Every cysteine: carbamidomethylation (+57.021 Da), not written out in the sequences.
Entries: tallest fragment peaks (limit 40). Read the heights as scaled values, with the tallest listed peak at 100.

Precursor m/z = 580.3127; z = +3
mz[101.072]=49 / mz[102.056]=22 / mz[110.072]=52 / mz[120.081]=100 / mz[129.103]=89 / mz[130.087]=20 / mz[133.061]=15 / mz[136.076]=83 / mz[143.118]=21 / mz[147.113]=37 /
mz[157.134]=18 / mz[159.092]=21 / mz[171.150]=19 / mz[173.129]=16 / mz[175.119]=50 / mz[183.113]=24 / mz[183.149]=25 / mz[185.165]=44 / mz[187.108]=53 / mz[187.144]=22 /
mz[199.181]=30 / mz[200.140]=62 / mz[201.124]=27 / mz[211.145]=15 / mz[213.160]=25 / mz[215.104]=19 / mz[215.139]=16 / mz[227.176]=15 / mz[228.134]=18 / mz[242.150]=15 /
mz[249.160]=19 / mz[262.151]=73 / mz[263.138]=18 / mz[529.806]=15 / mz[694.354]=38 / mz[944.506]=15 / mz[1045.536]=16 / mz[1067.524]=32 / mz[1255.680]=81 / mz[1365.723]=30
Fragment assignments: 101.072 imm Q | 110.072 imm H | 120.081 imm F | 175.119 y1 | 200.140 a2 | 228.134 b2 | 262.151 y2 | 694.354 y6 | 944.506 y8 | 1045.536 y9 | 1255.680 y11 | 1365.723 y12-H2O
Hits:
#1 NLQQPITHILGFDSR (confidence 0.99)
PTMs: none | Elemental formula: C77H123N23O23 | Calculated monoisotopic mass: 1737.9162 Da | Matched intensity: 43% | Bond coverage: 7 of 14 | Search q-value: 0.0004 | Source protein: adenine phosphoribosyltransferase (Tb07.43M14.180, Q57V32) | Protein positions: 68-82

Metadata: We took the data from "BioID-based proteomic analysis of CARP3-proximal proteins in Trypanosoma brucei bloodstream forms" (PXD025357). Derived from Trypanosoma brucei. Sample conditions: material: cells; time: bloodstream form. Cleaved with trypsin. Acquisition was done on Q Exactive. Peaks come from MaxQuant's processed lists, in which most multiply charged fragments are given as 1+.